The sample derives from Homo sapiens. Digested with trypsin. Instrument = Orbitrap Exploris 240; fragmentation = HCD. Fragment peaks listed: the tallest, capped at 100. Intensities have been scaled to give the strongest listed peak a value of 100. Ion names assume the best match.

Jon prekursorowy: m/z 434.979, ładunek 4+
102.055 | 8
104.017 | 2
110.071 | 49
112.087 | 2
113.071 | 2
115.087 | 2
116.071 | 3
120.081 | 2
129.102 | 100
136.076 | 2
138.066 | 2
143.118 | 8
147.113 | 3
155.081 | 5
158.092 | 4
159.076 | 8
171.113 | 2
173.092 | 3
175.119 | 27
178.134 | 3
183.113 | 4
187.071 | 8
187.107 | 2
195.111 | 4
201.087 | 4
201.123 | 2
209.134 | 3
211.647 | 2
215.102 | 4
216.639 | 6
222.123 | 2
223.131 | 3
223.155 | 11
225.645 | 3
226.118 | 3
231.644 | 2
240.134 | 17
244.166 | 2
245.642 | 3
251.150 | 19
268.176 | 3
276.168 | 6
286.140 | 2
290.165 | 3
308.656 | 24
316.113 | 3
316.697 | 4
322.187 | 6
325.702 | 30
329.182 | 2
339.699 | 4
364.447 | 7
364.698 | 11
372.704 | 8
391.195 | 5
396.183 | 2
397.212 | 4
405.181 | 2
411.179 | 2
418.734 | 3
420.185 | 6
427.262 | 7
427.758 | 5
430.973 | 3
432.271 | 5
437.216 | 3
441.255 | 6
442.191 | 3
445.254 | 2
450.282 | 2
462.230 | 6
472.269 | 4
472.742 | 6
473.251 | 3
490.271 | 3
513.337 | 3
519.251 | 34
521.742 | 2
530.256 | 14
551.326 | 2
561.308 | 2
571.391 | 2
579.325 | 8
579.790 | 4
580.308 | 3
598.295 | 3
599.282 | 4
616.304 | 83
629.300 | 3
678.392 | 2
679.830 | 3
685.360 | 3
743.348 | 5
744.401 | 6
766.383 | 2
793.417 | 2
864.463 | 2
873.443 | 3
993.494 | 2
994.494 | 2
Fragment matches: 175.119 y_1, 391.195 y_3, 462.230 y_4, 519.251 y_5, 616.304 y_6, 308.656 y_6++, 744.401 y_7, 372.704 y_7++, 873.443 y_8, 472.742 y_9++, 530.256 y_10++, 579.790 y_11++, 679.830 y_13++, 251.150 b_2, 450.282 b_4, 225.645 b_4++, 579.325 b_5, 290.165 b_5++, 678.392 b_6, 339.699 b_6++, 793.417 b_7, 397.212 b_7++, 864.463 b_8, 993.494 b_9, 158.092 y_1-NH3, 598.295 y_6-H2O, 599.282 y_6-NH3, 521.742 y_10-NH3++, 432.271 b_4-H2O, 216.639 b_4-H2O++, 223.155 a_2, 551.326 a_5, 155.081 internal PG, 159.076 internal DA-CO, 173.092 internal AT, 187.071 internal DA, 187.107 internal VD-CO, 201.087 internal AE, 215.102 internal VD, 226.118 internal PGA, 286.140 internal VDA, 316.113 internal DAE, 329.182 internal KAE, 442.191 internal PGATD, 102.055 immonium E, 110.071 immonium H, 112.087 immonium R-NH3, 994.494 b_9 iso1
What it could be:
#1 HLKAEVDAEKPGATDR | near certain, 99%
Formula: C73H121N23O26 | Calculated mass: 1735.8853 Da | Intensity explained: 57% | Bonds covered: 13 of 15 | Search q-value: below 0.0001 | From protein: Rho guanine nucleotide exchange factor 1 (ARHGEF1, Q92888) | Position in protein: 286-301 | Species: Homo sapiens | Precursor neutral mass: 1735.887 Da | Stretches of unproven order: H1-L2, T14-D15